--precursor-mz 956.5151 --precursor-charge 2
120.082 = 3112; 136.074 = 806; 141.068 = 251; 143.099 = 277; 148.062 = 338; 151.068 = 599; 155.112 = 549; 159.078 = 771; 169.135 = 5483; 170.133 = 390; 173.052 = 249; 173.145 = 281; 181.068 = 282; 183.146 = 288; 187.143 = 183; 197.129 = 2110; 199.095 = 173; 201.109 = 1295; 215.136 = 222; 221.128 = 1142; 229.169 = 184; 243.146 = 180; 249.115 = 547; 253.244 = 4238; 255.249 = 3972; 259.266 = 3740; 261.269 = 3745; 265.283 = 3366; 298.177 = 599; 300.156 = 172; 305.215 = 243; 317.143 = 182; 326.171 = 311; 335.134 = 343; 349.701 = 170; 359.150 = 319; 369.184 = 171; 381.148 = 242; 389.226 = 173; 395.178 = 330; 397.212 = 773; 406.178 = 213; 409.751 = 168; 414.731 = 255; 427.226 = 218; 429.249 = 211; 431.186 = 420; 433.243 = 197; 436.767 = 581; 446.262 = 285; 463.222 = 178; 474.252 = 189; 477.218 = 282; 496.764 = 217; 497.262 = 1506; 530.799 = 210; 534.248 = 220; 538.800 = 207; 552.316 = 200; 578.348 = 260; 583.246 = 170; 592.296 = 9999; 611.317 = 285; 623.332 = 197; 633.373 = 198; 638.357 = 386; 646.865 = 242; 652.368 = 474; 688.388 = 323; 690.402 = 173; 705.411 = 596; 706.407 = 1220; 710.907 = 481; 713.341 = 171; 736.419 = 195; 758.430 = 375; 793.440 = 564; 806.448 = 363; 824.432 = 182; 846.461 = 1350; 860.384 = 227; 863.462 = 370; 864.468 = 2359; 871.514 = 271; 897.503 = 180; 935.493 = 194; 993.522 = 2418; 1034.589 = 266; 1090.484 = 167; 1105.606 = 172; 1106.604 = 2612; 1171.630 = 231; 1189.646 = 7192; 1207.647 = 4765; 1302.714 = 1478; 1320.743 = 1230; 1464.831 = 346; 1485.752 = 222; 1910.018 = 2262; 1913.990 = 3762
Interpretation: [TMTpro]-TATQSAEITIPVTFE
Confidence: 0.99
Alternatives: none close
Mods: a TMTpro tag on the N-terminus
Molecular formula: C79[13C]7H139N17[15N]2O29
Theoretical neutral mass: 1911.0162 Da
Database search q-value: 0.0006
Measured neutral mass: 1911.016 Da
Peptide ends: one end was not made by the enzyme
Assigned peaks: 148.062 (y1), 592.296 (y5), 578.348 (b3), 706.407 (b4), 793.440 (b5), 864.468 (b6), 993.522 (b7), 1106.604 (b8), 1207.647 (b9), 1320.743 (b10), 688.388 (b4-H2O), 846.461 (b6-H2O), 1189.646 (b9-H2O), 1302.714 (b10-H2O), 141.068 (internal-SA-H2O), 159.078 (internal-SA), 169.135 (internal-PV-CO), 197.129 (internal-PV), 298.177 (internal-PVT), 120.082 (imm(F)), 305.215 (whole tag)

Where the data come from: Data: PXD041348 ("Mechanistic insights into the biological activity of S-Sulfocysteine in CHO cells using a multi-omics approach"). The sample was obtained from Cricetulus griseus. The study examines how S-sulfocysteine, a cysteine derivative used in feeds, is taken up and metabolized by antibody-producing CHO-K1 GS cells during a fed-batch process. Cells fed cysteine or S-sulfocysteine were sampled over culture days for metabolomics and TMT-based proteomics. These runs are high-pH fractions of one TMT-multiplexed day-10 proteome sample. Experimental condition: run type: fraction series; strain: CHO-K1 GS; material: cells; extract: tryptic peptides, high pH reversed-phase fraction; fraction: fraction 2. Peptides were produced with trypsin as the protease. Which instrument? timsTOF Pro.